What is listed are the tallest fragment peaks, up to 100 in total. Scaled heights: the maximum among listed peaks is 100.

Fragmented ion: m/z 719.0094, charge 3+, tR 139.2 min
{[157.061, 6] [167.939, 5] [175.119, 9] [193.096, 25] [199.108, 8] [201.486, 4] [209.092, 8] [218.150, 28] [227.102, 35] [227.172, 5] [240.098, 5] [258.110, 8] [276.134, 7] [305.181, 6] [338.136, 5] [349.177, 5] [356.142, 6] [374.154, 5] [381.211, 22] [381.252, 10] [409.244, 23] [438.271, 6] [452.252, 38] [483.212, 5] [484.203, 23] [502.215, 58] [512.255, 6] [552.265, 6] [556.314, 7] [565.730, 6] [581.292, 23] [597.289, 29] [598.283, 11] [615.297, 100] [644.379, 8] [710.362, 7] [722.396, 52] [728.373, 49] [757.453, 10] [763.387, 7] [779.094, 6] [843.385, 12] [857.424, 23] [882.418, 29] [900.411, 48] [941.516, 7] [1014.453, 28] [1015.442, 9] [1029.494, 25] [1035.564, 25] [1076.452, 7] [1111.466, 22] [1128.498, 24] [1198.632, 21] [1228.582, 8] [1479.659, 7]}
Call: (+42.01)-TTEQLIEAVNNGDFEAYAK
Probability: 90%
Other possibilities: n/a
PTMs: acetylation on the N-terminus | Molecular formula: C94H143N23O35 | Calculated monoisotopic mass: 2154.0117 Da | Explained intensity: 60% | Protein: Calcium/calmodulin-dependent protein kinase type II subunit beta (Camk2b, P28652) | Order not fixed by the main ion series: T1-E3, A8-V9, D13-F14, A18-K19
Fragment annotation: 218.150 is y2+ +AK, 381.211 is y3+ +Y, 452.252 is y4+ +A, 581.292 is y5+ +E, 843.385 is y7+ +DF, 900.411 is y8+ +G, 1014.453 is y9+ +N, 1128.498 is y10+ +N, 374.154 is b3+ +(+42.01)-TTE, 502.215 is b4+ +Q, 615.297 is b5+ +L, 728.373 is b6+ +I, 857.424 is b7+ +E, 1111.466 is y10-NH3+, 227.102 is b2-H2O+, 356.142 is b3-H2O+, 484.203 is b4-H2O+, 597.289 is b5-H2O+, 710.362 is b6-H2O+, 240.098 is int EQ-H2O, 258.110 is int EQ

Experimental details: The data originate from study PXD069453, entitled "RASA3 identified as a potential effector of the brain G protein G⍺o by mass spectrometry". The origin of the sample is Mus musculus. The digestion used trypsin. Precursors were fragmented using HCD; instrument: Q Exactive Plus.